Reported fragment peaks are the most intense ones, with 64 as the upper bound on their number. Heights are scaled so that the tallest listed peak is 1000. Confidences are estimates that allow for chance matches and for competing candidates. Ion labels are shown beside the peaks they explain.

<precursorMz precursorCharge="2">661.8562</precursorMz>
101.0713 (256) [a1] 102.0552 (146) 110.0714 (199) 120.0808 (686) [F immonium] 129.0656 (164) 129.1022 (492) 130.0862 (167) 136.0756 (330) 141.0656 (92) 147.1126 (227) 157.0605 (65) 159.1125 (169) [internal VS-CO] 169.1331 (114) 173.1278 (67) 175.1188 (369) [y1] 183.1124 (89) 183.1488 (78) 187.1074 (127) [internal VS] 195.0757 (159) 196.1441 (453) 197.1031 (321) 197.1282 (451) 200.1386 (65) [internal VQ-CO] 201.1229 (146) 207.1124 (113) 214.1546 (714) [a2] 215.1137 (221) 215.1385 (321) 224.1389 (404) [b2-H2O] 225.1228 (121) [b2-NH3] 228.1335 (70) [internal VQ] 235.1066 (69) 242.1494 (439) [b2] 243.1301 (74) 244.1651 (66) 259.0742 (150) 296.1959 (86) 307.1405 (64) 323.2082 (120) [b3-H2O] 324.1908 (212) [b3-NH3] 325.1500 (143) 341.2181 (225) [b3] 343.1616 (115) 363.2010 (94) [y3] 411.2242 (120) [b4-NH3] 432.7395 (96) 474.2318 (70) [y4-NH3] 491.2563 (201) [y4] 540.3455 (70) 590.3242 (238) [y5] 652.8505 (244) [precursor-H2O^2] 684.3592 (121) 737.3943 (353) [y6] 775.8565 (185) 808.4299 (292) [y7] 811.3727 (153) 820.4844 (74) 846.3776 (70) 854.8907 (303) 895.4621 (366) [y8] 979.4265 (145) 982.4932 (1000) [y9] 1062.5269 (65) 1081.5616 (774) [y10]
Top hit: QLVSSAFVQTSR
Match probability: 99%
Runners-up: n/a
Chemical formula: C57H95N17O19
Calculated monoisotopic mass: 1321.6990 Da
Error: -0.9 ppm
Matched intensity: 54%
Residues whose order the peaks leave open: Q1-L2, T10-S11

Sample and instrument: The material is from Drosophila melanogaster. Proteins were subjected to digestion with trypsin. The spectra come from Q Exactive, and fragmentation was by HCD.